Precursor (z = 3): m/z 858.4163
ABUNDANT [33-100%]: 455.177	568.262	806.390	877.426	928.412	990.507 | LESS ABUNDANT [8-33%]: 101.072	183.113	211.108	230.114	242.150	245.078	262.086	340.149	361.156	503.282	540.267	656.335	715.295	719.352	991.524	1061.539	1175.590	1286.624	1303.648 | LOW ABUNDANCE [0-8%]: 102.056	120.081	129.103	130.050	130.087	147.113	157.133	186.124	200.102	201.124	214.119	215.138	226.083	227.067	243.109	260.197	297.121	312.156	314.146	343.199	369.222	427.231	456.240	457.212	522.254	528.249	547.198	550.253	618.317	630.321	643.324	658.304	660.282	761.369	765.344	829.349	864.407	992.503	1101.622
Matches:
#1 [Gln->pyro-Glu]-QVEDIM[Oxidation]NVTQIQNALASTDDQIK - 99%
Modified residues: cyclisation to pyroglutamate on the N-terminus and oxidation on M6 | Chemical formula: C107H177N29O42S | Precursor error: -2.2 ppm | Explained intensity: 87% | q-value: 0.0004 | From protein: 73 kDa paraflagellar rod protein (PFRC, Q26789) | Position in protein: 166-188 | Organism: Trypanosoma brucei | Precursor neutral mass: 2572.227 Da
Peak assignments: 101.072 (Q immonium) | 102.056 (E immonium) | 129.103 (y(1)-H2O) | 130.087 (y(1)-NH3) | 147.113 (y(1)) | 183.113 (a(2)) | 186.124 (internal-NV-CO) | 201.124 (internal-VT) | 211.108 (b(2)) | 214.119 (internal-NV) | 227.067 (internal-ED-H2O) | 230.114 (internal-TQ) | 242.150 (internal-QI) | 243.109 (internal-QN) | 245.078 (internal-ED) | 260.197 (y(2)) | 262.086 (internal-M[Oxidation]N) | 312.156 (a(3)) | 314.146 (internal-QNA) | 340.149 (b(3)) | 343.199 (internal-TQI) | 361.156 (internal-M[Oxidation]NV) | 427.231 (internal-IQNA) | 455.177 (b(4)) | 503.282 (y(4)) | 540.267 (a(5)) | 550.253 (b(5)-H2O) | 568.262 (b(5)) | 618.317 (y(5)) | 643.324 (y(12)-H2O++) | 715.295 (b(6)) | 719.352 (y(6)) | 765.344 (b(7)-CH4SO) | 806.390 (y(7)) | 829.349 (b(7)) | 864.407 (b(8)-CH4SO) | 877.426 (y(8)) | 928.412 (b(8)) | 990.507 (y(9)) | 1061.539 (y(10)) | 1175.590 (y(11)) | 1286.624 (y(12)-NH3) | 1303.648 (y(12))

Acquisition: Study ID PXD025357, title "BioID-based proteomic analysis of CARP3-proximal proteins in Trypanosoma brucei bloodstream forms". Organism(s): Trypanosoma brucei. Recorded for this sample: material: cells; time: bloodstream form. Protease: trypsin. Data acquired on Q Exactive. Charge deconvolution was applied to those fragments whose charge was readable.